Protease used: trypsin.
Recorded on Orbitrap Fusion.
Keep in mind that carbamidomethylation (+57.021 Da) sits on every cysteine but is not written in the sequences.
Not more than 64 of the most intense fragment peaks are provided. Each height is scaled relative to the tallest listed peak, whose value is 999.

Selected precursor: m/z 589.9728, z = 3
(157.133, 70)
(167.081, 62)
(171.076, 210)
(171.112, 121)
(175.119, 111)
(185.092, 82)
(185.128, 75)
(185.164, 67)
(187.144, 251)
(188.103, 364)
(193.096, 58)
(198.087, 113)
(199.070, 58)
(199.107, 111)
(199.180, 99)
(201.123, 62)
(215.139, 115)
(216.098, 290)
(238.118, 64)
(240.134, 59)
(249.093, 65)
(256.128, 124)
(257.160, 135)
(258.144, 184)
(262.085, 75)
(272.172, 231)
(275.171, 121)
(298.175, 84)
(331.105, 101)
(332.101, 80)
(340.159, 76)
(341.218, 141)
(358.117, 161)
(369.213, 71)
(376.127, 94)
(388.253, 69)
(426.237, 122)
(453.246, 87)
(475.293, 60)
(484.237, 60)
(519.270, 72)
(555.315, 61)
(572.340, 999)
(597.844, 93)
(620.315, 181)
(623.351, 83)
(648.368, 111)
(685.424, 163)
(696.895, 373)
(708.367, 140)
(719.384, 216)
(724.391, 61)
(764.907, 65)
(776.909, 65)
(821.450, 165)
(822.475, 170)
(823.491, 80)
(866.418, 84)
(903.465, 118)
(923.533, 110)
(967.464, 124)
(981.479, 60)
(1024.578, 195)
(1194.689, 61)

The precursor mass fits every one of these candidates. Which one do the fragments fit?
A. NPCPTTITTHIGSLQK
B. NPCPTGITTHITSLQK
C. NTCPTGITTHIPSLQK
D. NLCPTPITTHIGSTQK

Select C (NTCPTGITTHIPSLQK).

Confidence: 0.99
What each peak is: 275.171 -> y2, 388.253 -> y3, 475.293 -> y4, 572.340 -> y5, 685.424 -> y6, 822.475 -> y7, 923.533 -> y8, 1024.578 -> y9, 1194.689 -> y11, 597.844 -> y11^2, 648.368 -> y12^2, 696.895 -> y13^2, 776.909 -> y14^2, 216.098 -> b2, 376.127 -> b3, 257.160 -> y2-H2O, 258.144 -> y2-NH3, 555.315 -> y5-NH3, 198.087 -> b2-H2O, 199.070 -> b2-NH3, 358.117 -> b3-H2O, 188.103 -> a2, 167.081 -> int. PS-H2O, 171.112 -> int. GI, 185.092 -> int. PS, 187.144 -> int. IT-CO, 199.107 -> int. PT, 201.123 -> int. SL, 215.139 -> int. IT, 238.118 -> int. PTG-H2O, 256.128 -> int. PTG, 262.085 -> int. TC, 298.175 -> int. IPS, 340.159 -> int. TTH, 369.213 -> int. PTGI, 426.237 -> int. PSLQ, 453.246 -> int. ITTH